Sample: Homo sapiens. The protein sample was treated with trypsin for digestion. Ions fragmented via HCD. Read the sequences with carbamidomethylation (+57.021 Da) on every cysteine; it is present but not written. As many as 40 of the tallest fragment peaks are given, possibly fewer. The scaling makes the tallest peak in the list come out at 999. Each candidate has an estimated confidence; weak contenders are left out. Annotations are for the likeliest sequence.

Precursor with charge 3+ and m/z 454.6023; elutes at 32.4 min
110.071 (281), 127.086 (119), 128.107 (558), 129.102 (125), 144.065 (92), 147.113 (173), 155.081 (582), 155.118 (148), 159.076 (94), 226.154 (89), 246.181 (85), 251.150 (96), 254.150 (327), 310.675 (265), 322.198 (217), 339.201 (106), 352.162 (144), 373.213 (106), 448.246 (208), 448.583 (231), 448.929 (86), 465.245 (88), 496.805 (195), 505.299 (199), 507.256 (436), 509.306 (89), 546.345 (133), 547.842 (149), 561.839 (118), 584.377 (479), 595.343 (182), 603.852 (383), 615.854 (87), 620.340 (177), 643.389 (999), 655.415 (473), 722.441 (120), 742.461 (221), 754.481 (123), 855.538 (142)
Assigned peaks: 147.11: y1, 643.39: y5, 322.20: y5++, 742.46: y6, 855.54: y7, 496.81: y8++, 603.85: y10++, 507.26: b4, 620.34: b5, 310.68: b5++, 129.10: y1-H2O, 595.34: y10-NH3++, 128.11: a1, 448.93: precursor-NH3+++, 251.15: HL internal, 352.16: DVH internal, 465.25: DVHL internal, 110.07: imm(H)
Assignment: (+42.01)-IDVHLVPDRKK (confidence 0.99)
Elemental formula: C61H104N18O17
Explained intensity: 53%
Protein's organism: Homo sapiens
Stretches of unproven order: D2-V3, P7-K10